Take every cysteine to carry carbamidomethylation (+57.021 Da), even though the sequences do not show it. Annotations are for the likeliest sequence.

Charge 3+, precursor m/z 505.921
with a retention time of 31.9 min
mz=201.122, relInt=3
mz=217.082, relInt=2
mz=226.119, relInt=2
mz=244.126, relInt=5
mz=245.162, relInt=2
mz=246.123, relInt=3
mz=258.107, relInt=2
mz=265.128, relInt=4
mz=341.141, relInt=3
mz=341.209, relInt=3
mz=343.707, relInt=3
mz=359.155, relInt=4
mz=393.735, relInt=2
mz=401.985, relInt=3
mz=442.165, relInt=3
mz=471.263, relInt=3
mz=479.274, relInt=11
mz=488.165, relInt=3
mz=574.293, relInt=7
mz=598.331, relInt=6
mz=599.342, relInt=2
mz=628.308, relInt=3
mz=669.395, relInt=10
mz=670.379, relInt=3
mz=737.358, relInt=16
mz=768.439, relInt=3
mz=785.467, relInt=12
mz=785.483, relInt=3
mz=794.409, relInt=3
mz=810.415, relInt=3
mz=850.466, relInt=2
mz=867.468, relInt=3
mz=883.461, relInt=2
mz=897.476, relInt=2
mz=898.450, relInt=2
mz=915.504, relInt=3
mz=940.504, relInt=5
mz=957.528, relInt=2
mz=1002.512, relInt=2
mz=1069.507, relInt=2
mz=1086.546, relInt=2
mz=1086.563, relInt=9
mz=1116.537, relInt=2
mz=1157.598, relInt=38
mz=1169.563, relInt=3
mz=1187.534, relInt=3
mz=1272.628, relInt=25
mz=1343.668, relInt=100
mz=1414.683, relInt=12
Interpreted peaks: b3-18 (226.119), b3 (244.126), internal AAD (258.107), b4-18 (341.141), y6^2+ (343.707), b4 (359.155), y9^2+ (479.274), y5-17 (598.331), y12-17^2+ (628.308), y7-17 (768.439), y7 (785.467), y8-17 (883.461), y9-17 (940.504), y9 (957.528), y10 (1086.563), y11 (1157.598), y12 (1272.628), y13 (1343.668), y14 (1414.683)
Best hit: TAADAEGDVAGLNRR
Assignment confidence: 0.99
Molecular formula: C60H102N22O24
Matched intensity: 71%
Organism: Oncorhynchus mykiss
Observed mass: 1514.741 Da
Order not shown by the fragments: G7-D8, A10-R15

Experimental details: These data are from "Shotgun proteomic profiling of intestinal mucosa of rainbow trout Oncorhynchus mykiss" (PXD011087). Taxonomy: Oncorhynchus mykiss. Conditions of this sample: material: posterior intestinal mucosa; treatment: mock exposure (sterile tryptic soya broth); time: 3 days post exposure; extract: FASP tryptic digest. The peptides come from proteins digested with trypsin. Instrument used: TripleTOF 5600.